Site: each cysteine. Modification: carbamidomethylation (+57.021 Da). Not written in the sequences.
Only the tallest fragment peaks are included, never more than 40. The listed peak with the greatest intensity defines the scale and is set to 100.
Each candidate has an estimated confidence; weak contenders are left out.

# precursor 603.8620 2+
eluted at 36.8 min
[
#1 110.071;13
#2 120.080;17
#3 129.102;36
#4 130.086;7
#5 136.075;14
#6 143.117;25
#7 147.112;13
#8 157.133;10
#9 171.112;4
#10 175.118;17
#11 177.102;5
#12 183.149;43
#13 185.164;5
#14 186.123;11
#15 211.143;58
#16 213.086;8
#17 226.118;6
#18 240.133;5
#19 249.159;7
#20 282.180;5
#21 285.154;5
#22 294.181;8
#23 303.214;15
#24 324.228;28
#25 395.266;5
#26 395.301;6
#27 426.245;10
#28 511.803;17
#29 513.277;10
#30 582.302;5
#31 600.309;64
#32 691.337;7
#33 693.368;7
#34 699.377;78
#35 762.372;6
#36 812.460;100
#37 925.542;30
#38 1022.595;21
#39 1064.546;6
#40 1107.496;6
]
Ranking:
  LAPLLVSSPGPR [high, 99%]
PTMs: none
Mass error: -3.1 ppm
Explained intensity: 67%
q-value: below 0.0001
Taxon: Flavobacterium johnsoniae
Precursor neutral mass: 1205.709 Da
Annotation:
157.13: a2
175.12: y1
183.15: int(PL-28)
211.14: int(PL)
282.18: b3
324.23: int(PLL)
395.27: b4
426.25: y4
511.80: y10^2+
513.28: y5
582.30: y6-18
600.31: y6
699.38: y7
812.46: y8
925.54: y9
1022.60: y10

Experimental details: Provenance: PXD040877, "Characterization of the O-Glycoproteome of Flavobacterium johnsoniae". The specimen is from Flavobacterium johnsoniae UW101. The sample: strain: UW101; extract: SDS-PAGE gel bands, trypsin digest. The digestion used trypsin. Source instrument: Orbitrap Fusion Lumos.